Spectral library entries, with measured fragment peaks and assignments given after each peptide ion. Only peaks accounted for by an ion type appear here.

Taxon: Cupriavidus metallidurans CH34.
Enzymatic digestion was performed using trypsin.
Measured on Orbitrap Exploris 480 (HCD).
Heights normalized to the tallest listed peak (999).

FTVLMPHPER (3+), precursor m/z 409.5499
175.119 236 y1
221.128 319 a2
231.113 196 b2-H2O
249.123 100 b2
269.640 199 y4++
314.207 82 internal TVL
318.167 390 y5++
383.685 79 y6++
384.187 114 y3-NH3
401.213 497 y3
538.271 113 y4
635.324 999 y5
766.367 246 y6
879.451 217 y7
Chance of being right: 99%

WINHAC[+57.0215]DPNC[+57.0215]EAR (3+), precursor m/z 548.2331
158.093 97 y1-NH3
159.091 842 immonium W
175.119 364 y1
181.108 130 internal HA-CO
209.103 258 internal HA
212.103 148 internal PN
246.156 419 y2
252.109 265 internal NH
272.175 355 a2
323.145 166 internal NHA
365.148 93 y6-NH3++
365.194 102 internal INH
373.667 213 y6++
375.199 184 y3
440.671 156 b7-NH3++
484.159 172 internal HAC[+57.0215]D
534.245 149 b4-NH3
535.230 633 y4
605.287 152 b5-NH3
615.243 147 y10++
632.246 178 y5-NH3
649.271 461 y5
729.297 355 y6-NH3
746.323 999 y6
765.307 80 b6-NH3
861.356 122 y7
880.346 226 b7-NH3
897.359 287 b7
1021.380 146 y8
1092.418 165 y9
Chance of being right: 99%

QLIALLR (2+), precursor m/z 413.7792
101.071 791 a1
175.118 881 y1
214.155 356 a2
224.139 226 b2-H2O
401.289 195 y3
404.774 205 p-H2O++
472.324 999 y4
585.406 922 y5
Chance of being right: 85%